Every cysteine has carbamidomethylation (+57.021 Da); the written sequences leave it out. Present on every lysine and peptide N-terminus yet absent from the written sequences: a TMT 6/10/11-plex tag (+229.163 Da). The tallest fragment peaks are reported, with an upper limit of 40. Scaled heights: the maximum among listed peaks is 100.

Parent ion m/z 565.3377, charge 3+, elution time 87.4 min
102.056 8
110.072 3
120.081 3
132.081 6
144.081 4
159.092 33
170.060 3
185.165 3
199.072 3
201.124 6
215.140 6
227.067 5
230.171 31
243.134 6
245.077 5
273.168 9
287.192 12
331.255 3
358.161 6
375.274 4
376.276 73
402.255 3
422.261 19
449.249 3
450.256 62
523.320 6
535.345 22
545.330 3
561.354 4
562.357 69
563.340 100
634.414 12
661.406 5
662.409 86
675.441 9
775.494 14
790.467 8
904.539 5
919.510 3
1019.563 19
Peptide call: GYIVIEDLWK (secure, 99%)
Modified residues: only the fixed ones
Formula: C76[13C]8H130N14[15N]2O20
Intensity explained: 92%
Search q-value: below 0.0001
Protein: MICOS complex subunit Mic26 (Apoo, Q9DCZ4)
Species: Mus musculus
Neutral mass: 1692.991 Da
Peak assignments: {"y1 +K": 376.28, "y2 +W": 562.36, "y3 +L": 675.44, "y4 +D": 790.47, "y5 +E": 919.51, "b1 +G": 287.19, "b2 +Y": 450.26, "b3 +I": 563.34, "b4 +V": 662.41, "b5 +I": 775.49, "b6 +E": 904.54, "b7 +D": 1019.56, "y2-NH3 2+": 273.17, "b3-H2O": 545.33, "a2": 422.26, "a3": 535.35, "a4": 634.41, "int. IE-CO": 215.14, "int. ED-H2O": 227.07, "int. IE": 243.13, "int. ED": 245.08, "int. IED": 358.16, "imm E": 102.06, "imm W": 159.09, "intact tag": 230.17}

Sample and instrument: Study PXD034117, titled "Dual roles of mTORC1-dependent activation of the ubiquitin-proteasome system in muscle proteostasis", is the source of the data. Origin (species): Mus musculus. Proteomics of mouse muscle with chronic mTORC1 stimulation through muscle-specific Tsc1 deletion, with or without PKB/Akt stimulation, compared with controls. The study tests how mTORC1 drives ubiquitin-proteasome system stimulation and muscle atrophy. Sample conditions: material: skeletal muscle. Proteolytic enzyme: trypsin. The mass spectrometer was Q Exactive HF.